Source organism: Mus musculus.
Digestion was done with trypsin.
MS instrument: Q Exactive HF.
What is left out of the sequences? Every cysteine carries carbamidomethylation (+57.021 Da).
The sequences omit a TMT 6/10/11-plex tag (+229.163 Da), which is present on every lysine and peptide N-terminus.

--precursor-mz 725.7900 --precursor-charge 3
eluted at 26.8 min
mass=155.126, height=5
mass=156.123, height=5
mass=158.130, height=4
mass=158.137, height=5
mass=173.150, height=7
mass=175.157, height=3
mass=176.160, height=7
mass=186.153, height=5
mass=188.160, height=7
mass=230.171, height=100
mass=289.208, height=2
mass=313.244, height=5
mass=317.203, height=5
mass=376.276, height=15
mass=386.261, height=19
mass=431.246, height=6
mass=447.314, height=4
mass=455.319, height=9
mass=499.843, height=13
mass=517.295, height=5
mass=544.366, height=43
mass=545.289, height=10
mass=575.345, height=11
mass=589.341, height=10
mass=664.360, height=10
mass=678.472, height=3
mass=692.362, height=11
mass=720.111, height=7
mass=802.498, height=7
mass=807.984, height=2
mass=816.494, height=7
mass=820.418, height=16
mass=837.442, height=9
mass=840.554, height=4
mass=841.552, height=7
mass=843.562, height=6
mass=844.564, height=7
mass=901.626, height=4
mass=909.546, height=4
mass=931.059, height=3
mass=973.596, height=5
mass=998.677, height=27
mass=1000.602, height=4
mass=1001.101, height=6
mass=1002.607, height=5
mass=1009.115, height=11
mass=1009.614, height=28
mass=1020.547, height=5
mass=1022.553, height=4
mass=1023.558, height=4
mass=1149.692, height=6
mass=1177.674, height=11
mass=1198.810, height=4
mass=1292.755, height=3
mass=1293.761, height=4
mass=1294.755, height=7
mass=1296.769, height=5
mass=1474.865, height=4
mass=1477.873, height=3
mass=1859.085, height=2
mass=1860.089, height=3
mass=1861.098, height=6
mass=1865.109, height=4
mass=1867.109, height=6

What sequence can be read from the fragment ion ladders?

For the precursor at m/z 725.7900 in charge state 3+, the neutral mass is 2174.348 Da.

y ions in order from the C-terminus, measured from water plus a proton (19.018):
y1 376.276: +357.258 = K(+229.16)
y2 447.314: +71.038 = A
y3 544.366: +97.052 = P
y4 901.626: +357.260 = K(+229.16)
y5 998.677: +97.051 = P
Step from the last y ion to MH+: 1176.68 = an open gap

Here is the b series, read from the N-terminus and starting from a proton (1.007):
b1 317.203: +316.196 = S with the terminal +229.16
b2 431.246: +114.043 = N
b3 545.289: +114.043 = N
b4 692.362: +147.073 = F
b5 820.418: +128.056 = Q
b6 1177.674: +357.256 = K(+229.16)

Record: peptide SNNFQKPKPAK, matched; mass 2174.335 Da, calculated.

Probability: 0.99
Ions assigned: 376.276 [y1], 447.314 [y2], 544.366 [y3], 901.626 [y4], 998.677 [y5], 499.843 [y5^2], 678.472 [y6^2], 317.203 [b1], 431.246 [b2], 545.289 [b3], 692.362 [b4], 820.418 [b5], 1177.674 [b6], 589.341 [b6^2], 816.494 [b8^2], 807.984 [b8-17^2], 289.208 [a1], 517.295 [a3], 664.360 [a4], 720.111 [p-17^3], 230.171 [intact tag]